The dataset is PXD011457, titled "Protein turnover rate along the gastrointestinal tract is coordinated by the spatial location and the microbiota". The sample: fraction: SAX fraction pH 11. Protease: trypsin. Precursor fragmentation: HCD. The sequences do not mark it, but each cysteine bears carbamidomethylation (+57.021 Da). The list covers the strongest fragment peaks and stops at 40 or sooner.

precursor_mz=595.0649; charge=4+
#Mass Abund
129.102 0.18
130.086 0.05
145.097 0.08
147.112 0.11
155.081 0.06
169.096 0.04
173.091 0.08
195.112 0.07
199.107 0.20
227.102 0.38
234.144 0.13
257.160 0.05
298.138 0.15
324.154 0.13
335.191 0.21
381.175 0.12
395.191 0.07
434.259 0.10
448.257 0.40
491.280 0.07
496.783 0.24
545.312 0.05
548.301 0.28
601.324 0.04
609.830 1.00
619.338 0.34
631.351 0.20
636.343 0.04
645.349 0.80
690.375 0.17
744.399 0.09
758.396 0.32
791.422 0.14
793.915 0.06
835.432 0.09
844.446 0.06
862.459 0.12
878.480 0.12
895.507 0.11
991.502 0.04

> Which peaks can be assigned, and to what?
m/z 129.102: y1-H2O
m/z 130.086: y1-NH3
m/z 145.097: int AT-CO
m/z 147.112: y1
m/z 155.081: int AT-H2O
m/z 169.096: int AP
m/z 173.091: int AT
m/z 195.112: int PP
m/z 199.107: int PT
m/z 227.102: int EP
m/z 234.144: y2
m/z 298.138: int PEA
m/z 324.154: int EPP
m/z 335.191: y3
m/z 395.191: int PPEA
m/z 434.259: y4
m/z 448.257: b8++
m/z 491.280: y5
m/z 496.783: b9++
m/z 545.312: b10++
m/z 548.301: y6
m/z 601.324: y7-H2O
m/z 609.830: b11++
m/z 619.338: y7
m/z 636.343: b12-H2O++
m/z 645.349: b12++
m/z 690.375: y8
m/z 758.396: b14++
m/z 791.422: y9
m/z 793.915: b15++
m/z 835.432: b16-H2O++
m/z 862.459: y10
m/z 878.480: b8-NH3
m/z 895.507: b8
m/z 991.502: y11

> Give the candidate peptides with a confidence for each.
RIRAAPTEPPEAPEATAAGGVTSK, 99%

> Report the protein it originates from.
Triokinase/FMN cyclase (Tkfc, Q8VC30), residues 349 to 372.